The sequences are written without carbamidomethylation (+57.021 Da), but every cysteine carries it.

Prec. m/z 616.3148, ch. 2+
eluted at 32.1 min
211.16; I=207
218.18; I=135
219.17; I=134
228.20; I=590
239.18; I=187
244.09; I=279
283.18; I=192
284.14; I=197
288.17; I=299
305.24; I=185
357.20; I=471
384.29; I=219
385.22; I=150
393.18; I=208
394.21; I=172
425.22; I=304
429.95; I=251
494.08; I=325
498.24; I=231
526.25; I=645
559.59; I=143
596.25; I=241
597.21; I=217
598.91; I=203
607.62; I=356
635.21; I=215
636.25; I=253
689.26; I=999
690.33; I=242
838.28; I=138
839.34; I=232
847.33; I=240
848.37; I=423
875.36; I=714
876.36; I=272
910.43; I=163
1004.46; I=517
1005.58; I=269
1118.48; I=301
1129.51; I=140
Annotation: 288.17 y(2), 425.22 y(3), 526.25 y(4), 689.26 y(5), 875.36 y(6), 1004.46 y(7), 1118.48 y(8), 228.20 b(2), 357.20 b(3), 211.16 b(2)-NH3, 607.62 precursor-H2O 2+, 690.33 y(5) 13C, 876.36 y(6) 13C, 1005.58 y(7) 13C
Match: INEWYTHIR
Posterior probability: 0.99
Alternatives: none
Chemical formula: C57H82N16O15
Error: +0.4 ppm
Intensity explained: 53%
Bonds covered: 7 of 8
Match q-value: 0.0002
Protein match: Response regulator aspartate phosphatase A (rapA, Q00828)
Neutral mass: 1230.615 Da
Residues the ladder does not order: I8-R9

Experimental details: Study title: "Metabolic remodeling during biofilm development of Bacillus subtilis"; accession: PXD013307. Sample organism: Bacillus subtilis subsp. subtilis NCIB 3610 = ATCC 6051 = DSM 10. Experimental condition: strain: NCIB 3610; material: pellicle biofilm cells; time: 32 h. The sample was digested using trypsin. MS2 fragmentation method: HCD. Fragments were measured at unit resolution, so match them within 0.5 m/z.